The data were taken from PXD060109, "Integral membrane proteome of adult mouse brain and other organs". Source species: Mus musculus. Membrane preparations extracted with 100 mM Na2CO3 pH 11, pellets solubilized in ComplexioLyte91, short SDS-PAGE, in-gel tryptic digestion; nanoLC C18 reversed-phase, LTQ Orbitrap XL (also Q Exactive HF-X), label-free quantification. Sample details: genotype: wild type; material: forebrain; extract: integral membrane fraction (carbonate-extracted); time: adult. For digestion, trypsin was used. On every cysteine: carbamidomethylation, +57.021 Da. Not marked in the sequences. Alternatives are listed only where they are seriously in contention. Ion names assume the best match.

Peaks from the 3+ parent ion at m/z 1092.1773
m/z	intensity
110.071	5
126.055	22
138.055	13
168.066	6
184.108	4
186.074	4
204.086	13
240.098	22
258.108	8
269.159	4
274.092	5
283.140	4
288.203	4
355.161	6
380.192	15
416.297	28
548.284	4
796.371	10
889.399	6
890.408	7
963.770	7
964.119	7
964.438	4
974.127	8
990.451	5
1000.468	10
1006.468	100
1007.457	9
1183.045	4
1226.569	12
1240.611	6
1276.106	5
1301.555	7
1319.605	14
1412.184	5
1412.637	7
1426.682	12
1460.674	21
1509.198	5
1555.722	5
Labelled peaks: 416.297: y3 | 1240.611: y10 | 1426.682: y12 | 1555.722: y13 | 890.408: y15²⁺ | 990.451: y17²⁺ | 1183.045: y21²⁺ | 1226.569: y22²⁺ | 1276.106: y23²⁺ | 1319.605: y24²⁺ | 1460.674: y27²⁺ | 974.127: y27³⁺ | 1509.198: y28²⁺ | 1006.468: y28³⁺ | 258.108: b2 | 355.161: b3 | 240.098: b2-H2O | 964.438: b10-NH3 | 283.140: internal PGQ | 380.192: internal PPGQ | 110.071: imm. H
Putative IDs:
1. [+42.0106]-TNPPGQSVSANTVAESHEGEFGCTLMDLRK (highly likely)
Mods: acetylation on the N-terminus
Theoretical neutral mass: 3273.5030 Da
Mass error: +2.1 ppm
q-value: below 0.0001
Source protein: Plasma membrane calcium-transporting ATPase 4 (Atp2b4, Q6Q477)
Location: 2-31